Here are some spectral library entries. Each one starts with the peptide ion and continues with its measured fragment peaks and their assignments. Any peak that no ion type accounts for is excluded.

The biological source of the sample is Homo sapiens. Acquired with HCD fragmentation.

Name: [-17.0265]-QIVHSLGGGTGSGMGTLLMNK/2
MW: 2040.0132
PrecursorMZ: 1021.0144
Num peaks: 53
104.053 16 Imm-M
110.071 100 Imm-H
129.102 48 y1-H2O+
130.086 13 y1-NH3+
147.113 24 y1+
185.165 43 int. IV-CO
187.144 4 int. TL-CO
207.088 6 int. HS-H2O
209.140 9 int. VH-CO
213.160 41 int. IV
215.139 4 int. TL
225.098 19 int. HS
227.175 5 int. LL
237.135 6 int. VH
243.145 6 y2-H2O+
244.129 23 y2-NH3+
246.091 7 int. MN
261.156 62 y2+
324.167 5 int. VHS
375.170 7 y3-NH3+
392.197 37 y3+
395.205 4 int. HSLG
433.256 45 a4+
461.251 71 b4+
505.281 24 y4+
520.288 19 a5+
530.272 39 b5-H2O+
548.283 61 b5+
558.775 4 b13-H2O++
618.365 10 y5+
633.373 8 a6+
643.357 23 b6-H2O+
661.368 18 b6+
718.390 17 b7+
775.411 12 b8+
776.437 10 y7+
832.434 9 b9+
915.472 7 b10-H2O+
933.482 7 b10+
964.494 5 y9+
972.484 4 b11-H2O+
990.502 6 b11+
1059.523 4 b12-H2O+
1077.535 7 b12+
1116.545 7 b13-H2O+
1134.557 17 b13+
1265.599 6 b14+
1322.619 4 b15+
1323.628 5 b15+ isotope
1380.659 6 y15+
1405.654 6 b16-H2O+
1406.658 7 b16-H2O+ isotope
1423.666 4 b16+
Confidence in the match: 99%

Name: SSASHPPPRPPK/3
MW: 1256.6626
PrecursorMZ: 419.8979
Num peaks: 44
110.072 27 Imm-H
129.103 7 y1-H2O+
130.087 2 y1-NH3+
131.082 3 int. SA-CO
147.077 23 a2+
147.113 3 y1+
157.061 5 b2-H2O+
159.077 2 int. SA
167.118 2 int. PP-CO
175.072 13 b2+
195.113 3 int. PP
197.104 5 int. SH-CO
207.088 2 int. SH-H2O
225.099 13 int. SH
228.098 3 b3-H2O+
235.120 6 int. HP
244.166 2 y2+
254.162 2 int. PR
278.126 10 int. ASH-H2O
296.136 19 int. ASH
297.693 1 y5++
323.209 2 y3-H2O+
341.219 5 y3+
346.217 15 y6++
351.215 3 int. PPR
383.168 10 int. SASH
386.232 2 y7-NH3++
390.886 3 y11+++
394.744 36 y7++
413.893 2 prec-H2O+++
442.206 3 a5+
448.270 6 int. PPPR
452.189 3 b5-H2O+
463.273 10 y8++
470.201 2 b5+
506.787 3 y9++
542.309 17 y10++
576.819 3 y11-H2O++
585.825 22 y11++
594.375 19 y5+
674.402 2 y6-NH3+
691.427 32 y6+
771.452 4 y7-NH3+
788.481 100 y7+
Confidence in the match: 99%

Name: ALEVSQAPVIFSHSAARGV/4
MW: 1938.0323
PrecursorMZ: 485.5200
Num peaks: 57
110.073 1 Imm-H
120.082 4 Imm-F
141.104 1 int. AP-CO
157.135 31 a2+
169.098 1 int. AP
169.135 11 int. PV-CO
185.130 19 b2+
187.109 1 int. VS
197.130 8 int. PV
198.089 2 int. SQ-H2O
201.125 13 int. EV-CO
211.109 3 int. EV-H2O
215.141 3 int. LE-CO
216.100 12 int. SQ
229.120 2 int. EV
243.136 3 int. LE
287.138 6 int. SQA
314.174 8 b3+
315.171 4 int. VSQ
340.686 1 y7-NH3++
349.198 3 y7++
384.203 1 y8-NH3++
392.714 7 y8++
413.244 3 b4+
414.239 14 y12+++
437.916 1 y13+++
457.738 3 y9-NH3++
466.251 25 y9++
482.264 1 b5-H2O+
500.273 2 b5+
513.789 3 y10-H2O++
514.284 6 y10-NH3++
522.793 43 y10++
560.329 1 y6+
563.820 1 y11-NH3++
572.328 23 y11++
610.321 1 b6-H2O+
611.850 4 y12-H2O++
612.342 9 y12-NH3++
620.854 100 y12++
628.342 2 b6+
647.361 1 y13-H2O++
647.865 4 y13-NH3++
656.373 42 y13++
680.364 1 y7-NH3+
699.376 2 b7+
711.888 8 y14-NH3++
720.404 8 y14++
720.905 9 y14++ isotope
755.411 4 y15-NH3++
763.917 30 y15++
764.420 33 y15++ isotope
767.392 1 y8-NH3+
813.457 3 y16++
914.463 3 y9-NH3+
931.497 1 y9+
932.498 1 y9+ isotope
Confidence in the match: 99%

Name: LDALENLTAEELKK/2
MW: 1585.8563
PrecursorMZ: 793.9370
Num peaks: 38
129.102 26 y1-H2O+
130.087 6 y1-NH3+
157.134 11 int. AL-CO
185.129 10 int. AL
187.072 12 int. DA
201.088 9 int. AE
201.124 14 a2+
215.139 19 int. LT
228.135 10 int. NL
229.118 78 b2+
241.082 9 int. EE-H2O
242.187 11 int. LK
243.134 21 int. LE
244.094 9 int. EN
259.094 11 int. EE
272.161 10 a3+
275.209 17 y2+
300.155 100 b3+
330.131 5 int. AEE
357.178 8 int. LEN
371.232 9 int. ELK
372.180 5 int. EEL
385.246 9 a4+
388.293 19 y3+
413.240 5 b4+
429.199 10 int. DALE
499.327 8 y4-H2O+
517.337 12 y4+
646.381 19 y5+
656.323 9 b6+
717.420 15 y6+
818.462 43 y7+
931.550 12 y8+
1028.564 5 y9-NH3+
1045.591 34 y9+
1156.626 9 y10-H2O+
1174.632 39 y10+
1287.727 10 y11+
Confidence in the match: 99%